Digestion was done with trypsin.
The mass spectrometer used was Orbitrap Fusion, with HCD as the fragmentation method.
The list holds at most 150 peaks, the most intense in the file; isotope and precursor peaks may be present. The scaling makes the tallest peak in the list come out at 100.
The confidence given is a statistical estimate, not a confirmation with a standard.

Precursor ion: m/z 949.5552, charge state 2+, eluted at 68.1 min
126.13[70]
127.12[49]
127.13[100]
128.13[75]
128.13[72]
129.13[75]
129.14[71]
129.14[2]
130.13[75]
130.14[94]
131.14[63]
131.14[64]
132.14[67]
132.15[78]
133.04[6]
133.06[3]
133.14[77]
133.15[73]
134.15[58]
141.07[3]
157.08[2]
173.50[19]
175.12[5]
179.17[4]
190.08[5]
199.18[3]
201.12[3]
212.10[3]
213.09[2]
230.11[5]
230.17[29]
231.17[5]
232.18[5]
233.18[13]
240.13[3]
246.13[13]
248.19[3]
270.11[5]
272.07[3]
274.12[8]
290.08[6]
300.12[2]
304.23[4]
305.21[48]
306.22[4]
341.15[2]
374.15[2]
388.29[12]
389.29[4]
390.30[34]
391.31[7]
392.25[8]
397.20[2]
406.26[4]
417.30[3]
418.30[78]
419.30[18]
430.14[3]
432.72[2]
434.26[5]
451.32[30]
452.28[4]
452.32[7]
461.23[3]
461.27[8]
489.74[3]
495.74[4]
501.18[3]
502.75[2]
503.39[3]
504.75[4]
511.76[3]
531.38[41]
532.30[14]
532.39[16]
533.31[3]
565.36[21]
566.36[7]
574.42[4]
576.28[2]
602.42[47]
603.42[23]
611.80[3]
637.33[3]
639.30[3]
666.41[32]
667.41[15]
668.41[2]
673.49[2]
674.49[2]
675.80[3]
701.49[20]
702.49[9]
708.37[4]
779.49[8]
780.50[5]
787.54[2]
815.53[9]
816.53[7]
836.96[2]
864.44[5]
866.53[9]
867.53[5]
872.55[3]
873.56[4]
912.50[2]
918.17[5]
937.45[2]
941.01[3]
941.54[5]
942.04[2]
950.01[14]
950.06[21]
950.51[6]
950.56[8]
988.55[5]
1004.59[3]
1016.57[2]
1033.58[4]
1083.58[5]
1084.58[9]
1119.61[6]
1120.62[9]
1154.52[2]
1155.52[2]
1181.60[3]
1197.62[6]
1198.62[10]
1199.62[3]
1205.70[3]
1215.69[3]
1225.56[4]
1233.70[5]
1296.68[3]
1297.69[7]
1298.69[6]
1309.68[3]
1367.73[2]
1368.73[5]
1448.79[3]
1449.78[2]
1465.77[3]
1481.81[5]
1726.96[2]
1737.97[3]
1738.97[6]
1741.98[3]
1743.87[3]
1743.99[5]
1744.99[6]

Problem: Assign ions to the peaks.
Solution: 451.32 [y1]; 565.36 [y2]; 666.41 [y3]; 779.49 [y4]; 866.53 [y5]; 1083.58 [y7]; 1197.62 [y8]; 1296.68 [y9]; 1367.73 [y10]; 418.30 [b1]; 531.38 [b2]; 602.42 [b3]; 701.49 [b4]; 815.53 [b5]; 872.55 [b6]; 1119.61 [b8]; 390.30 [a1]; 503.39 [a2]; 574.42 [a3]; 673.49 [a4]; 787.54 [a5]; 201.12 [SI internal]; 133.04 [C(cam) immonium]; 305.21 [whole tag]; 126.13 [reporter ion]; 127.12 [reporter ion]; 127.13 [reporter ion]; 128.13 [reporter ion]; 128.13 [reporter ion]; 129.13 [reporter ion]; 129.14 [reporter ion]; 129.14 [reporter ion]; 130.13 [reporter ion]; 130.14 [reporter ion]; 131.14 [reporter ion]; 131.14 [reporter ion]; 132.14 [reporter ion]; 132.15 [reporter ion]; 133.14 [reporter ion]; 133.15 [reporter ion]; 134.15 [reporter ion]; 306.22 [whole tag M+1]; 391.31 [a1 M+1]; 419.30 [b1 M+1]; 452.32 [y1 M+1]; 532.39 [b2 M+1]; 566.36 [y2 M+1]; 603.42 [b3 M+1]; 667.41 [y3 M+1]; 668.41 [y3 M+2]; 702.49 [b4 M+1]; 780.50 [y4 M+1]; 816.53 [b5 M+1]; 867.53 [y5 M+1]

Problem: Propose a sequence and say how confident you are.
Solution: [TMTpro]-ILAVNGC[Carbamidomethyl]SITNK[TMTpro] [0.99]

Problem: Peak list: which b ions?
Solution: b1, b2, b3, b4, b5, b6 and b8.

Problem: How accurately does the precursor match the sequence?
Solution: The calculated m/z is 949.5549, so the error is +0.3 ppm.